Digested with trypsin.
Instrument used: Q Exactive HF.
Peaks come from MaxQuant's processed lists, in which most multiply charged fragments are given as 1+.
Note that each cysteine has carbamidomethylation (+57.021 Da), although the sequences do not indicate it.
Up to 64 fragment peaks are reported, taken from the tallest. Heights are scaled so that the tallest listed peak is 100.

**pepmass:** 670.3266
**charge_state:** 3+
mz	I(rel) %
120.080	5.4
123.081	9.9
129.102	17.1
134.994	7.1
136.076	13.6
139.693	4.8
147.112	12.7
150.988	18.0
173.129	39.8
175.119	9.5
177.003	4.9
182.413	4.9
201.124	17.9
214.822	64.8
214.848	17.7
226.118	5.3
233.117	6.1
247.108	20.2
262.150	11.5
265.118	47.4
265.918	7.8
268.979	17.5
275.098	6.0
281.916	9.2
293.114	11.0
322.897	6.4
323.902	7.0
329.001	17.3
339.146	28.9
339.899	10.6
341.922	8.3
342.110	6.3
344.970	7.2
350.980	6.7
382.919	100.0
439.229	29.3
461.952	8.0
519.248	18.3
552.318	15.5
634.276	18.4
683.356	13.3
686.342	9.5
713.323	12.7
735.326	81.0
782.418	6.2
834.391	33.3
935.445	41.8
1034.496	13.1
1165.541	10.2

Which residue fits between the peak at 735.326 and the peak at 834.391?
The two peaks differ by 99.065; this matches valine (V), residue mass 99.068.

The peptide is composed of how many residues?
Its length is 18 residues.

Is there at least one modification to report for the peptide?
No, none.

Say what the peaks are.
mz,ion
136.076,Imm-Y
175.119,y1
226.118,int. PGA
262.150,y2
265.118,a2
275.098,b2-H2O
293.114,b2
439.229,int. PGANV
519.248,y4
634.276,y5
713.323,b7-H2O
735.326,y6
834.391,y7
935.445,y8
1034.496,y9
1165.541,y10

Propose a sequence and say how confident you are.
EYPGANVLMVTVTDQESR
Posterior probability: 99%